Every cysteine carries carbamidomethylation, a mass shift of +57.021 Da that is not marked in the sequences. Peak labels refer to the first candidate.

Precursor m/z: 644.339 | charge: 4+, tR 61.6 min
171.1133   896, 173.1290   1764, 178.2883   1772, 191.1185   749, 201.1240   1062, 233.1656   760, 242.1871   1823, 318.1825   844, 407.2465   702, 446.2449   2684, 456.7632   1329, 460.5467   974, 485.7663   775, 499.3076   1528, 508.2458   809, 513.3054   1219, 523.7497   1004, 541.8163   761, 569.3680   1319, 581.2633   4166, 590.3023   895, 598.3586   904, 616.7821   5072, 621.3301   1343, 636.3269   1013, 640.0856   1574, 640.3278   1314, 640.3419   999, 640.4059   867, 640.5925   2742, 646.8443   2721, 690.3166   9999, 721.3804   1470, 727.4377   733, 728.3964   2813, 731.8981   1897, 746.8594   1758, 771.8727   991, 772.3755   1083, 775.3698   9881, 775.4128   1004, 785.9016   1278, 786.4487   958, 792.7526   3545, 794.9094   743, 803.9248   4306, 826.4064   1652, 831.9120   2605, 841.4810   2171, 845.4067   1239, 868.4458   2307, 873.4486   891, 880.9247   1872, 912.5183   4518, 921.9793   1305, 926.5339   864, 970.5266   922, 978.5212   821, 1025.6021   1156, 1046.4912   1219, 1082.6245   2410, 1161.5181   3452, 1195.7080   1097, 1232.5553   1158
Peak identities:
446.2449 → y4
640.3278 → y6
826.4064 → y7
1046.4912 → y9
523.7497 → y9++
1161.5181 → y10
581.2633 → y10++
1232.5553 → y11
616.7821 → y11++
690.3166 → y12++
460.5467 → y12+++
746.8594 → y13++
775.3698 → y14++
831.9120 → y15++
242.1871 → b2
569.3680 → b5
640.4059 → b6
727.4377 → b7
912.5183 → b9
456.7632 → b9++
1025.6021 → b10
513.3054 → b10++
1082.6245 → b11
541.8163 → b11++
1195.7080 → b12
598.3586 → b12++
640.0856 → parent-NH3++++
171.1133 → internal-VA
318.1825 → internal-GIF
640.3419 → parent-NH3++++ M+1
640.5925 → parent-NH3++++ M+2
Matches:
#1 IKDLVASGQLGIFAN(+0.98)GYWGHPAMK - 99%
Modified residues: deamidation on N15
Molecular formula: C119H180N30O32S
Matched intensity: 60%
Backbone bonds with an ion: 14 of 23
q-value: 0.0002
From protein: Hydrogenase-2 large chain (hybC, P0ACE1)
Protein positions: 155-178
Species: Escherichia coli
Precursor neutral mass: 2573.327 Da

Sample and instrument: This one is from Escherichia coli. Recorded for this sample: fraction: peptide SEC fraction 7. Proteins were subjected to digestion with trypsin. Fragmentation was carried out by HCD, with Orbitrap Fusion Lumos as the instrument.